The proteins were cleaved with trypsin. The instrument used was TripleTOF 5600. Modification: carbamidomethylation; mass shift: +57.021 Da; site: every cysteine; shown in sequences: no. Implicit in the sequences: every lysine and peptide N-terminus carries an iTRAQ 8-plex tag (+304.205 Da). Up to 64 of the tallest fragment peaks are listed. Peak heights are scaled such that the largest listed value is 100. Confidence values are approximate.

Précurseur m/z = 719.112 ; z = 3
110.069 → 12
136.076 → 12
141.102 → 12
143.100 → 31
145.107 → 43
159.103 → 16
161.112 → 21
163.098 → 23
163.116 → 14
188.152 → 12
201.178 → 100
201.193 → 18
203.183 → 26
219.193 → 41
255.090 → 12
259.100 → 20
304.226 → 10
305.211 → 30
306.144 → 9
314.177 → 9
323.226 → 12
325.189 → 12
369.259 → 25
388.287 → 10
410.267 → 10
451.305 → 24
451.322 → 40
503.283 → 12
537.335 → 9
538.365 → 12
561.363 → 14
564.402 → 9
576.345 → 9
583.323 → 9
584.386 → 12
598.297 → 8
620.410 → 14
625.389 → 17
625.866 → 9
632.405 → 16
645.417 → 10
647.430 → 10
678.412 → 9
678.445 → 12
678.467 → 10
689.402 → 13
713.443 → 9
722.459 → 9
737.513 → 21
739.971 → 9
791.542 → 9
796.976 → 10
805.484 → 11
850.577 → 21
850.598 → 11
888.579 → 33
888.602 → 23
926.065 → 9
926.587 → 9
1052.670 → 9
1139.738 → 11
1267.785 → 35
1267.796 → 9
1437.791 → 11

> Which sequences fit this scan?
KITTSQPLNIK
Assignment confidence: secure

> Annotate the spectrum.
305.211 = intact tag | 325.189 = internal PLN | 369.259 = b1²⁺ | 451.322 = y1 | 561.363 = b5-H2O²⁺ | 564.402 = y2 | 625.389 = b6-H2O²⁺ | 678.445 = y3 | 713.443 = parent-NH3³⁺ | 737.513 = b1 | 791.542 = y4 | 850.598 = b2 | 888.579 = y5 | 1139.738 = b5 | 1267.785 = b6

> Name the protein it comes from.
Auxin-repressed protein (Ahy_A03g011537, A0A445DR17), residues 26 to 36 (other genes whose proteins hold it: 1).

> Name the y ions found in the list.
y1, y2, y3, y4 and y5.